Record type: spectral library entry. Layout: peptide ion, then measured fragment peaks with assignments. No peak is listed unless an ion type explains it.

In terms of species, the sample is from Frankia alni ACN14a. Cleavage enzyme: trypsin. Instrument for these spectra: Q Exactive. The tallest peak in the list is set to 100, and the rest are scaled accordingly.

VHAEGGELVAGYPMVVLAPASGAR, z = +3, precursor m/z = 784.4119
```text
558.299; 100.0 (y6)
629.336; 79.5 (y7)
742.420; 75.2 (y8)
1168.652; 72.3 (y12)
841.490; 63.3 (y9)
1183.575; 56.6 (b12)
1020.512; 49.3 (b11)
793.384; 43.5 (b8)
229.100; 39.8 (internal-PM)
328.169; 37.1 (internal-PMV)
892.452; 31.6 (b9)
680.298; 20.5 (b7)
175.119; 18.9 (y1)
963.492; 18.9 (b10)
201.106; 18.7 (internal-PM-CO)
427.238; 13.7 (internal-PMVV)
1155.579; 13.6 (a12)
446.729; 9.1 (b9++)
592.290; 8.6 (b12++)
185.164; 8.3 (internal-LV-CO)
279.653; 7.9 (y6++)
541.268; 7.7 (y6-NH3)
237.135; 7.1 (b2)
510.759; 6.8 (b11++)
244.093; 6.7 (internal-EGG)
640.820; 6.7 (b13++)
1411.667; 6.2 (b14)
482.249; 6.2 (b10++)
765.388; 6.0 (a8)
864.452; 6.0 (a9)
258.108; 5.9 (internal-AEG)
461.246; 5.6 (y5)
706.330; 5.5 (b14++)
213.160; 5.3 (internal-LV)
611.361; 5.2 (internal-PMVVLA)
540.325; 5.1 (internal-PMVVL)
775.373; 5.0 (b8-H2O)
308.172; 4.9 (b3)
1388.734; 4.8 (y14)
303.177; 4.8 (y3)
874.438; 4.5 (b9-H2O)
1510.735; 4.2 (b15)
437.217; 4.0 (b4)
```
Probability: 99%

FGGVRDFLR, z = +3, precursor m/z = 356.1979
```text
120.081; 100.0 (immonium F)
460.259; 62.3 (y8++)
175.119; 14.5 (y1)
431.749; 9.2 (y7++)
435.272; 6.5 (y3)
86.097; 5.9 (immonium L/I)
689.375; 4.7 (y5-NH3)
451.748; 4.5 (y8-NH3++)
550.301; 4.2 (y4)
158.093; 4.1 (y1-NH3)
632.315; 3.3 (b6)
112.087; 2.5 (immonium R-NH3)
451.255; 1.7 (y8-H2O++)
205.097; 1.7 (b2)
288.203; 1.6 (y2)
423.236; 1.5 (y7-NH3++)
345.189; 1.1 (y5-NH3++)
370.221; 1.0 (internal-GGVR)
```
Probability: 99%

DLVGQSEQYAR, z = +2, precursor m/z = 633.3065
```text
938.433; 100.0 (y8)
229.118; 90.0 (b2)
201.124; 88.9 (a2)
753.353; 40.2 (y6)
175.119; 25.8 (y1)
1037.502; 21.1 (y9)
129.103; 19.6 (internal-VG-CO)
881.412; 13.5 (y7)
157.097; 12.3 (internal-VG)
537.279; 11.7 (y4)
666.321; 10.8 (y5)
921.413; 9.7 (y8-NH3)
328.186; 8.7 (b3)
246.157; 7.9 (y2)
409.220; 7.5 (y3)
101.072; 7.0 (immonium Q)
136.076; 6.3 (immonium Y)
432.203; 6.2 (y7-H2O++)
285.155; 4.2 (internal-VGQ)
186.087; 4.0 (internal-GQ)
385.208; 3.8 (b4)
863.398; 3.7 (y7-H2O)
112.087; 3.2 (immonium R-NH3)
864.391; 3.1 (y7-NH3)
102.055; 3.1 (immonium E)
920.428; 2.9 (y8-H2O)
519.257; 2.6 (y9++)
157.109; 1.8 (y1-H2O)
736.332; 1.6 (y6-NH3)
158.092; 1.6 (y1-NH3)
735.341; 1.2 (y6-H2O)
```
Probability: 90%